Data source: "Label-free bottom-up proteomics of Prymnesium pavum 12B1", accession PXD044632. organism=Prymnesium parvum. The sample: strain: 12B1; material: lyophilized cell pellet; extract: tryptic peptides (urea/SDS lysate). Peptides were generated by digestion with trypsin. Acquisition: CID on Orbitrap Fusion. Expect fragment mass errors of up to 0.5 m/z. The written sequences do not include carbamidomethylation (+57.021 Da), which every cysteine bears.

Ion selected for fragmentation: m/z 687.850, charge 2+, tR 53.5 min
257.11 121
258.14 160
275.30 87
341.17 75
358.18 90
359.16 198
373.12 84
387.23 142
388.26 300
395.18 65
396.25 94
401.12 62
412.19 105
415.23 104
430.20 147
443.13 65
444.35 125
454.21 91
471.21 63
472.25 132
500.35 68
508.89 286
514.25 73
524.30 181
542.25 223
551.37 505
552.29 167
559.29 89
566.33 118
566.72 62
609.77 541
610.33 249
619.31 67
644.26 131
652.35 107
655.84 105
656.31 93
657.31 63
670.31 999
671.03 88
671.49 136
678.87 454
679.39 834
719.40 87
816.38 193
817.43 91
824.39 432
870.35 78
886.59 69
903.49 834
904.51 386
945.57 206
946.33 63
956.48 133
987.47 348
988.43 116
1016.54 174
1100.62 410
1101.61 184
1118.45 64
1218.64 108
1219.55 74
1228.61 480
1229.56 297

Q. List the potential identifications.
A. GVSDLSQHYLQK (confidence 99%)

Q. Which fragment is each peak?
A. y5-H2O or b7-NH3 670.31 | y7 903.49 | y10++ 609.77 | y4 551.37 | b11 1228.61 | parent-H2O++ 678.87 | b8 824.39 | b10 1100.62 | y7 13C 904.51 | b9 987.47 | y3 388.26 | b11 13C 1229.56 | y8++ 508.89 | b4 359.16 | y6 816.38 | b10 13C 1101.61 | y8 1016.54 | y4 13C 552.29 | y2-NH3 258.14 | b5 472.25 | y2-H2O 257.11 | y9++ 566.33 | b9 13C 988.43 | y10 1218.64 | b5-H2O 454.21 | y6 13C 817.43 | b6 559.29 | y2 275.30 | b4-H2O 341.17 | y10 13C 1219.55 | y7-NH3 886.59

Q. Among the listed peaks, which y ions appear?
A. y2, y3, y4, y6, y7, y8, y9 and y10.

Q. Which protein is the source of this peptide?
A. T-complex protein 1 subunit gamma (AB1Y20_007381, A0AB34IXD6), residues 297 to 308.